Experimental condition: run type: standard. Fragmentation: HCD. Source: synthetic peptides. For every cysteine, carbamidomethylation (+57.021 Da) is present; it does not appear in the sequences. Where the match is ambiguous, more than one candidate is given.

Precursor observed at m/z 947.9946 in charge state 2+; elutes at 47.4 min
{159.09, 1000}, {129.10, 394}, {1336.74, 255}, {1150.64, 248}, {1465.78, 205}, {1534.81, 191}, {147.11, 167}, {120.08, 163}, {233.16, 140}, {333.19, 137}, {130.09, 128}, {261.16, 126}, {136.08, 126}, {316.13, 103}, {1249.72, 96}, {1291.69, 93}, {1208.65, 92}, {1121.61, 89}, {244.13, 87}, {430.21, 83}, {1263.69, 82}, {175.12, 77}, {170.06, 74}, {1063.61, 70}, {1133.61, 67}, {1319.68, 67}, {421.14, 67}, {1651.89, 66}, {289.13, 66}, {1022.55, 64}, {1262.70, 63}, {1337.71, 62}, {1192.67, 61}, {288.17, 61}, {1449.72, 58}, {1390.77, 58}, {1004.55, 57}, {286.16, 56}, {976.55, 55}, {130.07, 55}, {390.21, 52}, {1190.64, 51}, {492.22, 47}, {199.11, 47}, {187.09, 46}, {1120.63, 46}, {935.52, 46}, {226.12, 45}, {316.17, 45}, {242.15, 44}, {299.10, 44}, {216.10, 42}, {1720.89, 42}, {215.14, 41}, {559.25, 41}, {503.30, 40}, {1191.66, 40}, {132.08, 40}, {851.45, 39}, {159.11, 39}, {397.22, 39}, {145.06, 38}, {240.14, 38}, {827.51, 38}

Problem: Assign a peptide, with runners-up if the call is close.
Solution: SGVWESVSGLRYAGLWK
Confidence: firm, 99%

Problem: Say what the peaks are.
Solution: y1-H2O+ at 129.10, y1-NH3+ at 130.09, imm Y at 136.08, b2+ at 145.06, y1+ at 147.11, imm W at 159.09, b3-H2O+ at 226.12, internal AGL at 242.15, b3+ at 244.13, internal VW at 286.16, internal WE at 316.13, y2-NH3+ at 316.17, y2+ at 333.19, b4+ at 430.21, y4+ at 503.30, b5+ at 559.25, y9+ at 1063.61, y10-NH3+ at 1133.61, y10+ at 1150.64, y11+ at 1249.72, y12+ at 1336.74, b14+ at 1449.72, y13+ at 1465.78, y14+ at 1651.89

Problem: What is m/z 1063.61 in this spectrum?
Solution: m/z 1063.61: y9+, the last 9 residues (GLRYAGLWK), charge 1+.

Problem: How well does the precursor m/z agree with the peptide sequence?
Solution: Referenced to the computed m/z of 947.9941, the error is +0.5 ppm.